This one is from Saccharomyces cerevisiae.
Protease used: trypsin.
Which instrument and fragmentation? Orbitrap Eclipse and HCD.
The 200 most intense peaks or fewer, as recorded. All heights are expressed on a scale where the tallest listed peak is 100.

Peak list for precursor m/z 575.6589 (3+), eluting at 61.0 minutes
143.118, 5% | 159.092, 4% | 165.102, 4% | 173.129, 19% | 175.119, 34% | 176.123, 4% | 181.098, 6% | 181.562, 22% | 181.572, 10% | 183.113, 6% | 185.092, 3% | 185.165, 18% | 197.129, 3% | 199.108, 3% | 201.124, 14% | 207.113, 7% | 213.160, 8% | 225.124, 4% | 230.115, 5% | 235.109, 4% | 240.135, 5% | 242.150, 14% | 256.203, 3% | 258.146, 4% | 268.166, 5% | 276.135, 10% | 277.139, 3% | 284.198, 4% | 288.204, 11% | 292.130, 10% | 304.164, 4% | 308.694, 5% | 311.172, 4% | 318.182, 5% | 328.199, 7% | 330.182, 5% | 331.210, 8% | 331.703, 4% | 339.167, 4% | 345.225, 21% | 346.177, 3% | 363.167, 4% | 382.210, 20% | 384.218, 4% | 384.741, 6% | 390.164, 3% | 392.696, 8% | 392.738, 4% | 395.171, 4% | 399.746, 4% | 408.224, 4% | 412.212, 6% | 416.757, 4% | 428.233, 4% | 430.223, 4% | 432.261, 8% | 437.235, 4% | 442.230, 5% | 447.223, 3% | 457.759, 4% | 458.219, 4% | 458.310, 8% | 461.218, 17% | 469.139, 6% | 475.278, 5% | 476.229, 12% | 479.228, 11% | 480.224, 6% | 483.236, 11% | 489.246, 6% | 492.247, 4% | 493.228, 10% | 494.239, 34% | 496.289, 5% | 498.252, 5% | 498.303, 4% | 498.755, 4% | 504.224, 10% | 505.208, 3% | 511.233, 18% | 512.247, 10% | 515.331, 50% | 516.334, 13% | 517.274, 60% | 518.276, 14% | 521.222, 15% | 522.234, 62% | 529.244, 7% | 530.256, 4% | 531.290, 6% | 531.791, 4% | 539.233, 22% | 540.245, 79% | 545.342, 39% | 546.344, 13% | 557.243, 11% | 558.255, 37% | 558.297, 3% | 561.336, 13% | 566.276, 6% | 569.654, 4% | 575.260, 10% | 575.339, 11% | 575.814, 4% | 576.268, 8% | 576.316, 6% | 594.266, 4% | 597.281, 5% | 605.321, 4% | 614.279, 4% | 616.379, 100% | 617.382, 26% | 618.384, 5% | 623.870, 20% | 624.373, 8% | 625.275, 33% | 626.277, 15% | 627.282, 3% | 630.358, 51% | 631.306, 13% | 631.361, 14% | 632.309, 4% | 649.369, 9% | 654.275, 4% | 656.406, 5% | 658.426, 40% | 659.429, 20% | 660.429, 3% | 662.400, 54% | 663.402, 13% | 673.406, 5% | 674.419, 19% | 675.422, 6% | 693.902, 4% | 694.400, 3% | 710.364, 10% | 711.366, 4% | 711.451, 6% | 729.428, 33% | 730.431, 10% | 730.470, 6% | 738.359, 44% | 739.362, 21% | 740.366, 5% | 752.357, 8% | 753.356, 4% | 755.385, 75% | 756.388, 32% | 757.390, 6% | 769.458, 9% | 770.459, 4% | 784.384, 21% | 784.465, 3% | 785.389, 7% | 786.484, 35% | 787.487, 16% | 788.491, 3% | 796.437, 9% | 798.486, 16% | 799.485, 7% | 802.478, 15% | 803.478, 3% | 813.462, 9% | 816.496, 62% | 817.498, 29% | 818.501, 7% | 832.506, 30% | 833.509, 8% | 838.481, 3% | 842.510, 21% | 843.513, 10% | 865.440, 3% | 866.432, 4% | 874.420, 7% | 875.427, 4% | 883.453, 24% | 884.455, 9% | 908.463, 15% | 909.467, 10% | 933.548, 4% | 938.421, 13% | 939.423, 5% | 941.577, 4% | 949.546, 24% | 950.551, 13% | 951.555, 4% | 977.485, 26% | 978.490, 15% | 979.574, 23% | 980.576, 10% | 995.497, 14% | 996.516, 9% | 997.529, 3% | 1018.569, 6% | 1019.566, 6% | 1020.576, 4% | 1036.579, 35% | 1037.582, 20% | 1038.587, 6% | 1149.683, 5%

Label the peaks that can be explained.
[(175.119, "y1 +R"), (331.210, "y3 +GV"), (517.274, "y5 +GE"), (630.358, "y6 +L"), (729.428, "y7 +V"), (842.510, "y8 +I"), (941.577, "y9 +V"), (242.150, "b2 +LQ"), (614.279, "b5 +QED"), (784.384, "b6 +K(ac)"), (392.696, "b6 2+"), (883.453, "b7 +V"), (442.230, "b7 2+"), (225.124, "b2-NH3"), (865.440, "b7-H2O"), (866.432, "b7-NH3"), (756.388, "a6"), (569.654, "parent-H2O 3+"), (143.118, "Imm-K(ac)"), (176.123, "y1 isotope"), (518.276, "y5 isotope"), (631.361, "y6 isotope"), (730.431, "y7 isotope"), (757.390, "a6 isotope"), (785.389, "b6 isotope"), (843.513, "y8 isotope"), (884.455, "b7 isotope")]

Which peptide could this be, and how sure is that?
LQQEDK(ac)VIVLGEGVR (0.99)

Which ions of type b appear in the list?
b2, b5, b6 and b7.

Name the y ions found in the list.
y1, y3, y5, y6, y7, y8 and y9.